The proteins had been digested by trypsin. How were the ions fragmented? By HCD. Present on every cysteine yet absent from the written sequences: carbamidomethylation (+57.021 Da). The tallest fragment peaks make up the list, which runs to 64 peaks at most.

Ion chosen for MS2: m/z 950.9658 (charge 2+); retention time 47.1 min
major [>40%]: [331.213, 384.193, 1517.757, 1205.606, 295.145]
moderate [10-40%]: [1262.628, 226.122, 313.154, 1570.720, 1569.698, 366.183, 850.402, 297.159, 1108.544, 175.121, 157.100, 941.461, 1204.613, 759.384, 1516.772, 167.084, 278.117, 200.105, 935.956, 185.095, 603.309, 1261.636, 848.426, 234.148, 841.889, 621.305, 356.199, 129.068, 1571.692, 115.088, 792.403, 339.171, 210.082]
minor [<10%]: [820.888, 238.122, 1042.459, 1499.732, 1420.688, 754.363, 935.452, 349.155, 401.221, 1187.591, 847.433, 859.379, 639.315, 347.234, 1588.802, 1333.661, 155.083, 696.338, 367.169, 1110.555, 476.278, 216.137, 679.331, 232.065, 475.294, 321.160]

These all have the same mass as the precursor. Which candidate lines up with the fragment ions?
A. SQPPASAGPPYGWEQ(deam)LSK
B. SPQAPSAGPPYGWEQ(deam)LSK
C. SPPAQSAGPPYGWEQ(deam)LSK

Answer: B (SPQAPSAGPPYGWEQ(deam)LSK). The number of matched b and y ions is 12 for A, 15 for B and 12 for C.

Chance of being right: 99%
Assigned peaks: 129.068 [int. AG], 155.083 [int. GP], 157.100 [a2], 167.084 [b2-H2O], 185.095 [b2], 200.105 [int. QA], 216.137 [y2-H2O], 226.122 [int. PQ], 234.148 [y2], 295.145 [b3-H2O], 297.159 [int. PQA], 313.154 [b3], 347.234 [y3], 356.199 [a4], 366.183 [b4-H2O], 367.169 [b4-NH3], 384.193 [b4], 476.278 [y4], 603.309 [y10^2], 621.305 [b7-H2O], 639.315 [b7], 696.338 [b8], 759.384 [y14^2], 848.426 [y7], 1108.544 [y9], 1187.591 [y10-H2O], 1205.606 [y10], 1262.628 [y11], 1333.661 [y12], 1420.688 [y13], 1499.732 [y14-H2O], 1517.757 [y14]